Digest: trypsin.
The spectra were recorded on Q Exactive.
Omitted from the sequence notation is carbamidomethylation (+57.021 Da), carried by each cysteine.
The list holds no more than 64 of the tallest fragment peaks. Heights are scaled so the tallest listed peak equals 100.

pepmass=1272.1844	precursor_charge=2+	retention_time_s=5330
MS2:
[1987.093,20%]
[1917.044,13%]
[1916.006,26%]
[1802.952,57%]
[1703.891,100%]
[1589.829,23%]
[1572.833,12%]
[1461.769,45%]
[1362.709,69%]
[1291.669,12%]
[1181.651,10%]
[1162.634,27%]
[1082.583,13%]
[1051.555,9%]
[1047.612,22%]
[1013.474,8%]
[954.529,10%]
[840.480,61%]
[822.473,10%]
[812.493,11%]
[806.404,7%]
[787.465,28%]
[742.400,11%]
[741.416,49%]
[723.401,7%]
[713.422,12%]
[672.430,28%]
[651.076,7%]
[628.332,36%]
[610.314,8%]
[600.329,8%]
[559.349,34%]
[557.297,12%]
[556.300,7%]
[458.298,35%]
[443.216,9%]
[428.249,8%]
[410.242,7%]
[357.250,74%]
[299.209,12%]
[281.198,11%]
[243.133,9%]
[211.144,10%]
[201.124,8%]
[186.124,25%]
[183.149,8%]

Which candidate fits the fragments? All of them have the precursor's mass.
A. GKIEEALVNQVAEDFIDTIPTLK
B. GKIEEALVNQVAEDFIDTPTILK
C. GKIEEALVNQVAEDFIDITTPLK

Answer: C

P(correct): 0.99
Fragment ions: 183.149 (int. PL-CO); 186.124 (b2); 211.144 (int. PL); 243.133 (int. IE); 281.198 (b3-H2O); 299.209 (b3); 357.250 (y3); 410.242 (b4-H2O); 428.249 (b4); 443.216 (int. IEEA); 458.298 (y4); 557.297 (b5); 559.349 (y5); 610.314 (b6-H2O); 628.332 (b6); 672.430 (y6); 713.422 (a7); 723.401 (b7-H2O); 741.416 (b7); 787.465 (y7); 812.493 (a8); 822.473 (b8-H2O); 840.480 (b8); 954.529 (b9); 1047.612 (y9); 1082.583 (b10); 1162.634 (y10); 1181.651 (b11); 1291.669 (y11); 1362.709 (y12); 1461.769 (y13); 1572.833 (y14-NH3); 1589.829 (y14); 1703.891 (y15); 1802.952 (y16); 1916.006 (y17); 1987.093 (y18)